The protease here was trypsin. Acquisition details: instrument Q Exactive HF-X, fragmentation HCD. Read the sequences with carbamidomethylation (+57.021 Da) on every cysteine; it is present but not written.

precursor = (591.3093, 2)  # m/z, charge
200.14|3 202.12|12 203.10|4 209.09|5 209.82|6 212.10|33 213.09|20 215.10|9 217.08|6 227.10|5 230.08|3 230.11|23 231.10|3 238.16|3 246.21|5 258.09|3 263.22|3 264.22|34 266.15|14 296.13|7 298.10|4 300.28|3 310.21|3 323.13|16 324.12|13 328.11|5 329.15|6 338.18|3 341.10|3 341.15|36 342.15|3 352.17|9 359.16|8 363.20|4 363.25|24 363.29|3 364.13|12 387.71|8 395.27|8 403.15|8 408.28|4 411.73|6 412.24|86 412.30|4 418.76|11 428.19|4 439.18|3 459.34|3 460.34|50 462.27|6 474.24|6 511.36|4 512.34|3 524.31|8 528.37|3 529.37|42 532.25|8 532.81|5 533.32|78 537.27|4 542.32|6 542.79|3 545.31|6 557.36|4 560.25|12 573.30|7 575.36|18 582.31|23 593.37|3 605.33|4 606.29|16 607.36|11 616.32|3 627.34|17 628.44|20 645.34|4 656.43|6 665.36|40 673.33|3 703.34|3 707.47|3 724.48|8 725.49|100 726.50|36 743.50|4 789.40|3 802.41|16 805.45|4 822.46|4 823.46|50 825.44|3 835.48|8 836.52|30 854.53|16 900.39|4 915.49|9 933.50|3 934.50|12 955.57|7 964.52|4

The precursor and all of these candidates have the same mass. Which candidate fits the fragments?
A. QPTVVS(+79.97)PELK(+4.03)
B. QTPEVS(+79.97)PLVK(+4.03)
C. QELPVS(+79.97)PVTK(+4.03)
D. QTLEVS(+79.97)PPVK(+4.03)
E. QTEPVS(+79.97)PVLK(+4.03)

QTEPVS(+79.97)PVLK(+4.03), choice E.

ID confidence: almost certain
Matched peaks: 202.12 is a2, 203.10 is internal TE-28, 209.09 is internal EP-18, 212.10 is b2-18, 213.09 is b2-17, 227.10 is internal EP, 230.11 is b2, 231.10 is internal TE, 246.21 is y2-18, 264.22 is y2, 310.21 is internal PVL, 341.15 is b3-18, 359.16 is b3, 363.25 is y7-98^2+, 363.29 is y3, 364.13 is internal PVS(+79.97), 412.24 is y7^2+, 439.18 is b4-17, 460.34 is y4, 529.37 is y5-98, 537.27 is b5-18, 560.25 is internal PVS(+79.97)PV, 582.31 is parent-18^2+, 627.34 is y5, 628.44 is y6-98, 673.33 is internal PVS(+79.97)PVL, 725.49 is y7-98, 805.45 is y7-18, 823.46 is y7, 854.53 is y8-98, 900.39 is b8-18, 933.50 is b9-98, 934.50 is y8-18, 955.57 is y9-98